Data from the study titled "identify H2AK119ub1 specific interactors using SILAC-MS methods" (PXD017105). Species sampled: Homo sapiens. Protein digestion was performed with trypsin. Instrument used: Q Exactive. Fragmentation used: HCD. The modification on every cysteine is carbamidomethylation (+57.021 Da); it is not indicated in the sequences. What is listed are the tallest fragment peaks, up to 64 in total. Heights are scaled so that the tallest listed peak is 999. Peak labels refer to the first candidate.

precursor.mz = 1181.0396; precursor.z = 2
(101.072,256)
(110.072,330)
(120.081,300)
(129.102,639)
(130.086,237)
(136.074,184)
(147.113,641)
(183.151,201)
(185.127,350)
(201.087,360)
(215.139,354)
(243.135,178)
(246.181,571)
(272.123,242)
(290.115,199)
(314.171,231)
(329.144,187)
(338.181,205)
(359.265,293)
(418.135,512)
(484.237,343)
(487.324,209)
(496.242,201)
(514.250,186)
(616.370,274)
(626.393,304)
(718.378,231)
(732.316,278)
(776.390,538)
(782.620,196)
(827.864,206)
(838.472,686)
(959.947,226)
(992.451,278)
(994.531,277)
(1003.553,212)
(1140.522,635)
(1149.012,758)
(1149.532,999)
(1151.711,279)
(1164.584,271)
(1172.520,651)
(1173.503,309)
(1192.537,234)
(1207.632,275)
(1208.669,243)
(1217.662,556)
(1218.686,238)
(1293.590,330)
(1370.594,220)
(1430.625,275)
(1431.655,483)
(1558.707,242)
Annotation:
147.113,y1 +K
246.181,y2 +V
359.265,y3 +L
487.324,y4 +Q
616.370,y5 +E
776.390,y6 +C
1192.537,y10
1293.590,y11 +T
1558.707,y13 +QH
959.947,y17²⁺
243.135,b2 +EL
314.171,b3 +A
514.250,b5 +EA
732.316,b7 +M[Oxidation]A
129.102,y1-H2O
130.086,y1-NH3
496.242,b5-H2O
215.139,a2
1172.520,parent-NH3²⁺
272.123,internal-AEA
290.115,internal-AM[Oxidation]A
101.072,immonium Q
110.072,immonium H
Leading candidate: ELAEAM[Oxidation]AAQHTAESECEQLVK 99%
Molecular formula: C96H157N27O38S2
Monoisotopic mass: 2360.0624 Da
Error: +0.9 ppm
Intensity explained: 42%
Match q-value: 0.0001
Order not fixed by the main ion series: E1-L2, M6-A7, Q9-H10, A12-E15